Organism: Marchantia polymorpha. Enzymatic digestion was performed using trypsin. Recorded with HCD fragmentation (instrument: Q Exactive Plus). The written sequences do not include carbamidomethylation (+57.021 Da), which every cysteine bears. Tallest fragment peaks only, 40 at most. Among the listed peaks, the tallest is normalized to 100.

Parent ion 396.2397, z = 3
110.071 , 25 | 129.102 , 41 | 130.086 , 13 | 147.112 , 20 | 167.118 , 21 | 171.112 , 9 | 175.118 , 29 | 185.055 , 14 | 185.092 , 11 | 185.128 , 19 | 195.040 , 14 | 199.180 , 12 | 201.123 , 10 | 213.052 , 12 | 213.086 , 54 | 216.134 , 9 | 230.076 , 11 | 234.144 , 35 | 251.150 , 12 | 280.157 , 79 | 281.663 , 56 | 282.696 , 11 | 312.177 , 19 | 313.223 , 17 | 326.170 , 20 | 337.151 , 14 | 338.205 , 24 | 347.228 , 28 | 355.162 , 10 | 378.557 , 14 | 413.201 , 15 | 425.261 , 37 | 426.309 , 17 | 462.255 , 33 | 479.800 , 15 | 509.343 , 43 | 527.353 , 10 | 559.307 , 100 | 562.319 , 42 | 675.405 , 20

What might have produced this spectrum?
KLALTTPDISK [almost certain]

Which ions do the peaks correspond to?
147.11 y1, 234.14 y2, 347.23 y3, 462.26 y4, 559.31 y5, 280.16 y5++, 313.22 b3, 426.31 b4, 527.35 b5, 129.10 y1-H2O, 130.09 y1-NH3, 216.13 y2-H2O, 509.34 b5-H2O, 185.09 internal PD-CO, 185.13 internal LA, 201.12 internal IS, 213.09 internal PD, 326.17 internal PDI, 413.20 internal PDIS

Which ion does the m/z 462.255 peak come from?
Peak m/z 462.255 -> y4: the last 4 residues (DISK), charge 1+.